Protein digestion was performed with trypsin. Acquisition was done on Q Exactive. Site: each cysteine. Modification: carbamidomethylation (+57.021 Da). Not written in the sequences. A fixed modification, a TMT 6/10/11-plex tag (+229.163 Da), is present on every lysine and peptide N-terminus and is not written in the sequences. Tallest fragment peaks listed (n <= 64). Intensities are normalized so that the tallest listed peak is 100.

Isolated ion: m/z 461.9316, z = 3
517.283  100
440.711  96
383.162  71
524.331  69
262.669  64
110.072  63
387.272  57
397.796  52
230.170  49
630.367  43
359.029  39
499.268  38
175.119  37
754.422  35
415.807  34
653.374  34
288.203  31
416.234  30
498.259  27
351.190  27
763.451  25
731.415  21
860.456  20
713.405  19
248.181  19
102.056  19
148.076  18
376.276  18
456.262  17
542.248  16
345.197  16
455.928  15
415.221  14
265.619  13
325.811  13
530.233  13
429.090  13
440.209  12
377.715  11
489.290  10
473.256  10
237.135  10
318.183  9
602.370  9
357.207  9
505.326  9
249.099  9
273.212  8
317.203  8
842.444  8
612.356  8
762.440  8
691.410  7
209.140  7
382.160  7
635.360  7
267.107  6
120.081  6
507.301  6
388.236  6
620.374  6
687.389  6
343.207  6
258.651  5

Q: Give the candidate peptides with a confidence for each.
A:
#1 DATLTEHVIR (very strong, 99%)

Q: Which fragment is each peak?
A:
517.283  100 b3
440.711  96 unassigned
383.162  71 unassigned
524.331  69 y4
262.669  64 y4++
110.072  63 immonium H
387.272  57 y3
397.796  52 unassigned
230.170  49 whole tag
630.367  43 b4
359.029  39 unassigned
499.268  38 unassigned
175.119  37 y1
754.422  35 y6
415.807  34 unassigned
653.374  34 y5
288.203  31 y2
416.234  30 b2
498.259  27 unassigned
351.190  27 unassigned
763.451  25 unassigned
731.415  21 b5
860.456  20 b6
713.405  19 b5-H2O
248.181  19 unassigned
102.056  19 immonium E
148.076  18 unassigned
376.276  18 unassigned
456.262  17 precursor-H2O+++ isotope
542.248  16 unassigned
345.197  16 b1
455.928  15 precursor-H2O+++
415.221  14 unassigned
265.619  13 unassigned
325.811  13 unassigned
530.233  13 unassigned
429.090  13 unassigned
440.209  12 unassigned
377.715  11 y6++
489.290  10 a3
473.256  10 unassigned
237.135  10 int. HV
318.183  9 y5-H2O++
602.370  9 a4
357.207  9 unassigned
505.326  9 unassigned
249.099  9 int. EH-H2O
273.212  8 unassigned
317.203  8 a1
842.444  8 b6-H2O
612.356  8 b4-H2O
762.440  8 unassigned
691.410  7 unassigned
209.140  7 int. HV-CO
382.160  7 unassigned
635.360  7 y5-H2O
267.107  6 int. EH
120.081  6 unassigned
507.301  6 y4-NH3
388.236  6 a2
620.374  6 unassigned
687.389  6 unassigned
343.207  6 unassigned
258.651  5 unassigned

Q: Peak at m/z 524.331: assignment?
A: At m/z 524.331: y4, corresponding to the last 4 residues (HVIR), charge 1+.

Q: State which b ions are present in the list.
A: b1, b2, b3, b4, b5 and b6.

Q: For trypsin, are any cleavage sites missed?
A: Missed sites: 0.

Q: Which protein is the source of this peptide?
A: Serine/threonine-protein phosphatase 2A 56 kDa regulatory subunit beta isoform (Ppp2r5b, Q6PD28), residues 309 to 318.